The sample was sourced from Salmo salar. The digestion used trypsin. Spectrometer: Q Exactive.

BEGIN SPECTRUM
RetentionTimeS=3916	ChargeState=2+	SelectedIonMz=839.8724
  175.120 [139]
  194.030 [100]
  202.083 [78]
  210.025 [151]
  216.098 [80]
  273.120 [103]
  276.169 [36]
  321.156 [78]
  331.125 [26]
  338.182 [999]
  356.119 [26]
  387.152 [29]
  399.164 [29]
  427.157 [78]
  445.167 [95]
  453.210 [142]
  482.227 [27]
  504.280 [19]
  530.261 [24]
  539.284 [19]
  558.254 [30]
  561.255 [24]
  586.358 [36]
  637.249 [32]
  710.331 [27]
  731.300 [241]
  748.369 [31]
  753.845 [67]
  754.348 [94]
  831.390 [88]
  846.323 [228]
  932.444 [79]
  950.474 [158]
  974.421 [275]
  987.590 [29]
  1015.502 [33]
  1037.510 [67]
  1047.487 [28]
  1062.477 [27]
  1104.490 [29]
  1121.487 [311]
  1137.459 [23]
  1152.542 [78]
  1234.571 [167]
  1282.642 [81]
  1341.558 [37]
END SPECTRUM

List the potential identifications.
GDSGGALFKDYDDYR, confident, 99%

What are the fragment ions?
| m/z | ion |
|---|---|
| 175.12 | y1 +R |
| 338.18 | y2 +Y |
| 453.21 | y3 +D |
| 731.30 | y5 +YD |
| 846.32 | y6 +D |
| 974.42 | y7 +K |
| 1121.49 | y8 +F |
| 561.26 | y8^2+ |
| 1234.57 | y9 +L |
| 710.33 | y12^2+ +GGA |
| 753.85 | y13^2+ +S |
| 445.17 | b6 |
| 558.25 | b7 +L |
| 1341.56 | b13 |
| 321.16 | y2-NH3 |
| 356.12 | b5-H2O |
| 427.16 | b6-H2O |
| 530.26 | a7 |
| 202.08 | SGG internal |
| 273.12 | SGGA internal |
| 276.17 | FK internal |
| 504.28 | LFKD internal |
| 754.35 | y13^2+ 13C |